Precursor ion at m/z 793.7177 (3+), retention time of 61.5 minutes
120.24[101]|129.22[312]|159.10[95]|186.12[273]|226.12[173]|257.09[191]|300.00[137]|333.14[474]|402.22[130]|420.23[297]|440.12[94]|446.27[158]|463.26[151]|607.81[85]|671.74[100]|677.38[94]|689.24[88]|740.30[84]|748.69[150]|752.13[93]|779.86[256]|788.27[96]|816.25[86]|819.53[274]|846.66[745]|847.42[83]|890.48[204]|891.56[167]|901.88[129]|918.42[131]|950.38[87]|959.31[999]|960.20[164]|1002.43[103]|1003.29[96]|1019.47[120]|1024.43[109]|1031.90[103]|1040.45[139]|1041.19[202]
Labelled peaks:
* 333.14 = y2 +WK
* 677.38 = y6
* 819.53 = y8 +AA
* 890.48 = y9 +A
* 740.30 = y14²⁺
* 846.66 = y16²⁺ +PD
* 959.31 = y18²⁺ +PQ
* 1040.45 = y19²⁺ +Y
* 300.00 = b3 +(carb)-AGK
* 463.26 = b4 +Y
* 607.81 = b11²⁺
* 816.25 = b15²⁺
* 1024.43 = b20²⁺
* 129.22 = y1-H2O
* 120.24 = immonium F
* 159.10 = immonium W
Proposed sequence: (carb)-AGKYPQPDDKAFQAAAASADWK
Certainty: 35%
Neutral mass: 2378.131 Da

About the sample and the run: The sample derives from Methylorubrum extorquens PA1. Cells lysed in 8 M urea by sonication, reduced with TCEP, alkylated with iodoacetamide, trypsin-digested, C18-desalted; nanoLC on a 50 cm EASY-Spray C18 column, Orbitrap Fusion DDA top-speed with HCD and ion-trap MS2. Recorded for this sample: strain: PA1; material: bacterial cells; setting: in planta (Arabidopsis thaliana phyllosphere). Proteins were digested with trypsin. Fragmentation was carried out by HCD, with Orbitrap Fusion as the instrument. Fragments were measured at unit resolution, so match them within 0.5 m/z.